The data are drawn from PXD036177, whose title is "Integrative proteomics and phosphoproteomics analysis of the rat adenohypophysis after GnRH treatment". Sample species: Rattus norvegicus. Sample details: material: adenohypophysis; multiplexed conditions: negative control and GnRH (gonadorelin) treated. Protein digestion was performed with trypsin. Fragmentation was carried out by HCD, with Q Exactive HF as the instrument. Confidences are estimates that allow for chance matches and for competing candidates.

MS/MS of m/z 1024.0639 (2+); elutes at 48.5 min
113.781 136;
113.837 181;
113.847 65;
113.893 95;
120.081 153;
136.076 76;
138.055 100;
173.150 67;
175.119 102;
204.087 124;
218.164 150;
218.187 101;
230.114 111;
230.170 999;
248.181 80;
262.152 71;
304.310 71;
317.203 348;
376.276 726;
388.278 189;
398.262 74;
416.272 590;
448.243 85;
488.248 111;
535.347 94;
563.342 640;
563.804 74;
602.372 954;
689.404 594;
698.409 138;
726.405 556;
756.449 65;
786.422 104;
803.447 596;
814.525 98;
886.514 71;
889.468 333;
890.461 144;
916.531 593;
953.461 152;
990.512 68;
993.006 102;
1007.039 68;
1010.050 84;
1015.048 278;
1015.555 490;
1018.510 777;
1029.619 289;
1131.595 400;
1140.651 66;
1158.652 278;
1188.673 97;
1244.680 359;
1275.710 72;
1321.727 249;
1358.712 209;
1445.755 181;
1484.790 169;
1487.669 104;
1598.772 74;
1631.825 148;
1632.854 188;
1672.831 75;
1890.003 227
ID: [TMT6plex]-SVFYYEILNSPEK[TMT6plex] (0.99)
PTMs: a TMT 6/10/11-plex tag on the N-terminus and a TMT 6/10/11-plex tag on K13
Elemental formula: C91[13C]8H149N17[15N]2O27
Explained intensity: 75%
Bonds covered: 11 of 12
Precursor neutral mass: 2046.113 Da
Specificity: one end was not made by the enzyme
Assigned peaks:
113.781 136 "n/a";
113.837 181 "n/a";
113.847 65 "n/a";
113.893 95 "n/a";
120.081 153 "immonium F";
136.076 76 "immonium Y";
138.055 100 "n/a";
173.150 67 "n/a";
175.119 102 "n/a";
204.087 124 "n/a";
218.164 150 "n/a";
218.187 101 "n/a";
230.114 111 "n/a";
230.170 999 "intact tag";
248.181 80 "n/a";
262.152 71 "n/a";
304.310 71 "n/a";
317.203 348 "b1";
376.276 726 "y1";
388.278 189 "a2";
398.262 74 "b2-18";
416.272 590 "b2";
448.243 85 "n/a";
488.248 111 "n/a";
535.347 94 "a3";
563.342 640 "b3";
563.804 74 "n/a";
602.372 954 "y3";
689.404 594 "y4";
698.409 138 "a4";
726.405 556 "b4";
756.449 65 "n/a";
786.422 104 "y5-17";
803.447 596 "y5";
814.525 98 "n/a";
886.514 71 "n/a";
889.468 333 "b5";
890.461 144 "n/a";
916.531 593 "y6";
953.461 152 "n/a";
990.512 68 "a6";
993.006 102 "n/a";
1007.039 68 "n/a";
1010.050 84 "n/a";
1015.048 278 "n/a";
1015.555 490 "precursor-17^2";
1018.510 777 "b6";
1029.619 289 "y7";
1131.595 400 "b7";
1140.651 66 "y8-18";
1158.652 278 "y8";
1188.673 97 "n/a";
1244.680 359 "b8";
1275.710 72 "n/a";
1321.727 249 "y9";
1358.712 209 "b9";
1445.755 181 "b10";
1484.790 169 "y10";
1487.669 104 "n/a";
1598.772 74 "n/a";
1631.825 148 "n/a";
1632.854 188 "n/a";
1672.831 75 "n/a";
1890.003 227 "n/a"